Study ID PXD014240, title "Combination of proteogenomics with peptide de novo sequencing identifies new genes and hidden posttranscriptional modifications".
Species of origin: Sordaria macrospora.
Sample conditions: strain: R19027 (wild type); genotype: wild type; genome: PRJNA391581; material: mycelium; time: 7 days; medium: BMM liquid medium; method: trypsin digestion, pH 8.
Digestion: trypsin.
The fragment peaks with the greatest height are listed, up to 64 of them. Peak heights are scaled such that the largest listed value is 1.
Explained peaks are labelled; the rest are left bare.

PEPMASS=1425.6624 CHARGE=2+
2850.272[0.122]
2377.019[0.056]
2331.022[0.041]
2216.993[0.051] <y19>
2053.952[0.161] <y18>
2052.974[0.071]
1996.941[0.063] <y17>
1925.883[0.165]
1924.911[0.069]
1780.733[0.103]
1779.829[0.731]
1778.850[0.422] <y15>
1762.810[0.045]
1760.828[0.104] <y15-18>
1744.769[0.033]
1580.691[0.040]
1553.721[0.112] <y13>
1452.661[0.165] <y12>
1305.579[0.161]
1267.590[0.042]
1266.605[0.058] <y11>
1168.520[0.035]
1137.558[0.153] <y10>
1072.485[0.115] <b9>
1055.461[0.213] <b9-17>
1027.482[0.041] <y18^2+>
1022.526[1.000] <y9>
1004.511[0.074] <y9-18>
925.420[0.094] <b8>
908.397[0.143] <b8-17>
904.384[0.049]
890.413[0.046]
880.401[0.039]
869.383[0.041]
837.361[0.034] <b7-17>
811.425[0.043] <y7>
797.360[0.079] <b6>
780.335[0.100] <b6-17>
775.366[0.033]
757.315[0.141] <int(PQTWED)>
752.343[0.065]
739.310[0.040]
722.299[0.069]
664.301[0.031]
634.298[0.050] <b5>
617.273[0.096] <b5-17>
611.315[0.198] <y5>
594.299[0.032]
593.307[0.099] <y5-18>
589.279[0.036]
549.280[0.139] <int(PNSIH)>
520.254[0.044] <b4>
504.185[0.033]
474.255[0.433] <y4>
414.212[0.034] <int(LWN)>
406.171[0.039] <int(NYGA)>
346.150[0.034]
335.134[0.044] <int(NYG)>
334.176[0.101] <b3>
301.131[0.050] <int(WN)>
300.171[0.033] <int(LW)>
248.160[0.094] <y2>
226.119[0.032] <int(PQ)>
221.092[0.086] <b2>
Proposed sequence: GYLWNYGAFPQTWEDPNSIHPETK, 99%
Mods: none
Precursor mass error: +0.6 ppm
Explained intensity: 69%
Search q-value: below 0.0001
Source protein: Inorganic pyrophosphatase (SMACR_00229, A0A8S9A903)
Residues: 180-203
Organism: Sordaria macrospora
Observed mass: 2849.310 Da